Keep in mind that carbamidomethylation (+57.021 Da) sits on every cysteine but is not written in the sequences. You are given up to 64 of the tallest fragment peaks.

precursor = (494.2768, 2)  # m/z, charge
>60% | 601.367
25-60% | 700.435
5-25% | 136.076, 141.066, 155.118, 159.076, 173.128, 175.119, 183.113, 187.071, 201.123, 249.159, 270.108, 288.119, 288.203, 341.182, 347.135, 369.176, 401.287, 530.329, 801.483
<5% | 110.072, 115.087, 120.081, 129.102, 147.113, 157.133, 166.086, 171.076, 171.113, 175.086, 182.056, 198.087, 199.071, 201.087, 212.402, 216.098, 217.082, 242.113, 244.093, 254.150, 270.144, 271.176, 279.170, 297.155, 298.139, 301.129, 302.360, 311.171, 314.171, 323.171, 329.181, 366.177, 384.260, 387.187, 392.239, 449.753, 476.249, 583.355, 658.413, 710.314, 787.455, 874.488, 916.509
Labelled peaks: y1 at 175.119; y2 at 288.203; y3 at 401.287; y4 at 530.329; y5 at 601.367; y6 at 700.435; y7 at 801.483; y8 at 916.509; b2 at 187.071; b3 at 288.119; b4 at 387.187; y2-NH3 at 271.176; y3-NH3 at 384.260; y5-H2O at 583.355; y7-H2O^2+ at 392.239; y8-H2O^2+ at 449.753; b3-H2O at 270.108; b4-H2O at 369.176; a2 at 159.076; int VA at 171.113; int TV-CO at 173.128; int TV-H2O at 183.113; int DT-H2O at 199.071; int AE at 201.087; int TV at 201.123; int DT at 217.082; int AEI at 314.171
Top candidate: ADTVAEILR
Reliability: very high, 99%
Runners-up: -
Modified residues: none; Theoretical neutral mass: 986.5397 Da; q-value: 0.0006; Source protein: Peptidoglycan-associated lipoprotein (pal, P26493); Species: Legionella pneumophila; Residues the ladder does not order: none

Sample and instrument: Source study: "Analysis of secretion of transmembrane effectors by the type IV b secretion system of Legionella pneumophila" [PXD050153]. Material from Legionella pneumophila was analysed. Sucrose gradient membrane fractionation into 12 fractions, optional 8 M urea extraction, SDS-PAGE, in-gel trypsin/chymotrypsin digestion; Easy-nLC 1200 reversed phase 57 or 87 min gradient, Q Exactive HF data-dependent HCD. The proteins underwent trypsin digestion. The spectra were recorded with HCD fragmentation.